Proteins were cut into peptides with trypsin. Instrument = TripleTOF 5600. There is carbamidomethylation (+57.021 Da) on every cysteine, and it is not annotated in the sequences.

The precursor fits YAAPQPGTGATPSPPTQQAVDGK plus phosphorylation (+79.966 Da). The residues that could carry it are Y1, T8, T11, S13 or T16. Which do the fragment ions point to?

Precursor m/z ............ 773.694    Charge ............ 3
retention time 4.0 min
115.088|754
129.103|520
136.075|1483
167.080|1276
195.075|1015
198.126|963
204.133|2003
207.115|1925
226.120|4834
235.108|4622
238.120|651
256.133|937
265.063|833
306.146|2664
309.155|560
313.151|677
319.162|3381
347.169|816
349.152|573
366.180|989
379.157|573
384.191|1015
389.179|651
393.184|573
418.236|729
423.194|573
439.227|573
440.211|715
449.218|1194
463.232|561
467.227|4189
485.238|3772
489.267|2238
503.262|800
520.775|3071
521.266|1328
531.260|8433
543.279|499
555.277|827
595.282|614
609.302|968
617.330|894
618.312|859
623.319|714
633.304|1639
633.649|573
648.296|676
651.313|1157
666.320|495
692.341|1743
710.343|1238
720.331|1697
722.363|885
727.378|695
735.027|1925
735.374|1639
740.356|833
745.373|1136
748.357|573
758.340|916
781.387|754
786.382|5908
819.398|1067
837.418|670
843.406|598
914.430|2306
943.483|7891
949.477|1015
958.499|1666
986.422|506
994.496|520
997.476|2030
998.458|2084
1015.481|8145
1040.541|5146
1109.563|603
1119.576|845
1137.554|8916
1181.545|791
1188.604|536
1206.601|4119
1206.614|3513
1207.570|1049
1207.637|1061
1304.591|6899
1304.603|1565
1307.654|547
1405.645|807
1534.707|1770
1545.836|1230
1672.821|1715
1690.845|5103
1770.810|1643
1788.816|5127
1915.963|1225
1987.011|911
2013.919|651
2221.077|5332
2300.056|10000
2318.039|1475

A modification at S13 accounts for b11 at 1015.481 and y12 at 1304.591, whereas one at T11 does not. The signal assigned to y10^2 at 520.775, y9 at 943.483 and y10 at 1040.541 is compatible with S13 and not with T16. S13 fits b8 at 786.382, b11 at 1015.481 and y12 at 1304.591; the alternative, T8, fails to. Modification site S13, peptide YAAPQPGTGATPS[+79.9663]PPTQQAVDGK.

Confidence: 99%
Explained peaks: 204.133 -> y2; 319.162 -> y3; 418.236 -> y4; 489.267 -> y5; 617.330 -> y6; 745.373 -> y7; 943.483 -> y9; 1040.541 -> y10; 520.775 -> y10^2; 1304.591 -> y12; 1405.645 -> y13; 1788.816 -> y18; 2013.919 -> y20; 235.108 -> b2; 306.146 -> b3; 531.260 -> b5; 786.382 -> b8; 843.406 -> b9; 914.430 -> b10; 1015.481 -> b11; 129.103 -> y1-H2O; 727.378 -> y7-H2O; 463.232 -> y9-H2O^2; 1109.563 -> y11-H3PO4; 555.277 -> y11-H3PO4^2; 1206.614 -> y12-H3PO4; 1307.654 -> y13-H3PO4; 758.340 -> y15-H2O^2; 1690.845 -> y18-H3PO4; 1770.810 -> y18-H2O; 1915.963 -> y20-H3PO4; 1987.011 -> y21-H3PO4; 997.476 -> b11-H2O; 998.458 -> b11-NH3; 1181.545 -> b13-H3PO4; 207.115 -> a2; 503.262 -> a5; 198.126 -> PQ-CO internal; 226.120 -> PQ internal; 313.151 -> PGTG internal; 384.191 -> QPGT internal; 485.238 -> PGTGAT internal; 623.319 -> PPTQQA internal; 136.075 -> imm Y